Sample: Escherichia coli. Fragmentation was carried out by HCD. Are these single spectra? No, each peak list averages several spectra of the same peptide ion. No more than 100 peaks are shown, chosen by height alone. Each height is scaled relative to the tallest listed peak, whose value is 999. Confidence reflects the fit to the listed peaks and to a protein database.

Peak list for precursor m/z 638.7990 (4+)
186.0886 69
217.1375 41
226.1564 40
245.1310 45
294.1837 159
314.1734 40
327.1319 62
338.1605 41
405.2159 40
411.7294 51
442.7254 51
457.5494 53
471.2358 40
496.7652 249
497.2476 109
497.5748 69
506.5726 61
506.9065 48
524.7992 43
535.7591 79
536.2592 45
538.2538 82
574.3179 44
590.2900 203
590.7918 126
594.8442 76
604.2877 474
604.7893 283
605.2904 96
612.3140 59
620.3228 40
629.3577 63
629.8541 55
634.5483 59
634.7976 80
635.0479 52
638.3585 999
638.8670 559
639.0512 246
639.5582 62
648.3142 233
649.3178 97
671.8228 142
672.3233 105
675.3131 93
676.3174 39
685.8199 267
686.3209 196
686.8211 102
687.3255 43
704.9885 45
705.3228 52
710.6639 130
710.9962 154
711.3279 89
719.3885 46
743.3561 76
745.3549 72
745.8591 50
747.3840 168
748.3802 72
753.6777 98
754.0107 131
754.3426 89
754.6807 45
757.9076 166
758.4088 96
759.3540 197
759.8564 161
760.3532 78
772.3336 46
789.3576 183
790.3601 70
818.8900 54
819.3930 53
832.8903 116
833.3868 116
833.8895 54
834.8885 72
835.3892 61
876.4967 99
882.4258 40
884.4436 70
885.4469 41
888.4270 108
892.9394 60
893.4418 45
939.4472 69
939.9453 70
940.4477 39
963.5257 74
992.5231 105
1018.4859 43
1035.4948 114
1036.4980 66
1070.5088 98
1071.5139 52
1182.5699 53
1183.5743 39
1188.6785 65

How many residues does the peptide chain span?
Length: 21 residues.

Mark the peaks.
294.1837 y2 +FK
538.2538 y4 +DE
675.3131 y5 +H
338.1605 y5^2
789.3576 y6 +N
888.4270 y7 +V
1035.4948 y8 +F
1182.5699 y9 +F
834.8885 y13^2
648.3142 b6
747.3840 b7 +V
884.4436 b8 +H
442.7254 b8^2
471.2358 b9^2 +G
1070.5088 b10 +E
535.7591 b10^2
604.2877 b11^2 +H
685.8199 b12^2 +Y
457.5494 b12^3
759.3540 b13^2 +F
506.5726 b13^3
832.8903 b14^2 +F
882.4258 b15^2 +V
939.4472 b16^2 +N
710.6639 b18^3 +HD
753.6777 b19^3 +E
405.2159 y3-H2O
772.3336 y6-NH3
620.3228 a6
719.3885 a7
634.5483 p-NH3^4
506.9065 b13^3+i
536.2592 b10^2+i
604.7893 b11^2+i
605.2904 b11^2+2i
634.7976 p-NH3^4+i
635.0479 p-NH3^4+2i
649.3178 b6+i
676.3174 y5+i
686.3209 b12^2+i
686.8211 b12^2+2i
687.3255 b12^2+3i
710.9962 b18^3+i
711.3279 b18^3+2i
748.3802 b7+i
754.0107 b19^3+i
754.3426 b19^3+2i
754.6807 b19^3+3i
759.8564 b13^2+i
760.3532 b13^2+2i
790.3601 y6+i
833.3868 b14^2+i
833.8895 b14^2+2i
835.3892 y13^2+i
885.4469 b8+i
939.9453 b16^2+i
940.4477 b16^2+2i
1036.4980 y8+i
1071.5139 b10+i
1183.5743 y9+i

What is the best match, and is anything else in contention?
Q(-17.03)PRPGEVHGEHYFFVNHDEFK (0.99)

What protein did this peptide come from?
Guanylate kinase (gmk, P60546), residues 43 to 63.

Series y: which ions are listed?
y2, y4, y5, y6, y7, y8, y9 and y13.

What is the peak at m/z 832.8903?
m/z 832.8903 is assigned as b14^2, that is, the first 14 residues (QPRPGEVHGEHYFF), charge 2+.